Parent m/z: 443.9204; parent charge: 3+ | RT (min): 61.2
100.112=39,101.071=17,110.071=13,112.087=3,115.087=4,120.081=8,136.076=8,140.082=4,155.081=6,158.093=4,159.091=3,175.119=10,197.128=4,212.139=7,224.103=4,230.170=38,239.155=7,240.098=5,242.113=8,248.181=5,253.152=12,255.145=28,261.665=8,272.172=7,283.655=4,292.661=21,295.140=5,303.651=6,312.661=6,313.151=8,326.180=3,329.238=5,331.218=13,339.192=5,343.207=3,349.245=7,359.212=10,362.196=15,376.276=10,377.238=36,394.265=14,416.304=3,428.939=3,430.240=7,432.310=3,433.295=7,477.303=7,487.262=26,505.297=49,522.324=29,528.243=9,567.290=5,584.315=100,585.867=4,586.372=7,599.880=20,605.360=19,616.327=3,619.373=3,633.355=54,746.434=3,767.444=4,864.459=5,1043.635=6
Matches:
  [TMT6plex]-FQQIPGSAPR (0.99)
PTMs: a TMT 6/10/11-plex tag on the N-terminus | Precursor error: -0.8 ppm | Cleavages seen: 9 of 9 | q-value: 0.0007 | Residues the ladder does not order: none
Fragment matches: 101.071 Q immonium; 112.087 R-NH3 immonium; 120.081 F immonium; 155.081 internal PG; 158.093 y1-NH3; 175.119 y1; 224.103 internal PGS-H2O; 230.170 cleaved tag; 242.113 internal PGS; 255.145 y2-NH3; 272.172 y2; 283.655 y6-H2O(2+); 292.661 y6(2+); 313.151 internal PGSA; 326.180 y3-NH3; 343.207 y3; 349.245 a1; 377.238 b1; 430.240 y4; 477.303 a2; 487.262 y5; 505.297 b2; 567.290 y6-NH3; 584.315 y6; 605.360 a3; 616.327 b3-NH3; 633.355 b3; 746.434 b4

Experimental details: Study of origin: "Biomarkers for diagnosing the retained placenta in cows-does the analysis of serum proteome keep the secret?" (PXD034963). Organism: Bos taurus. The sample: material: serum; time: 12-24 h after calving; mixed groups: retained placenta and physiologic puerperium samples plus pooled internal standard. Digest: trypsin. The instrument was Q Exactive.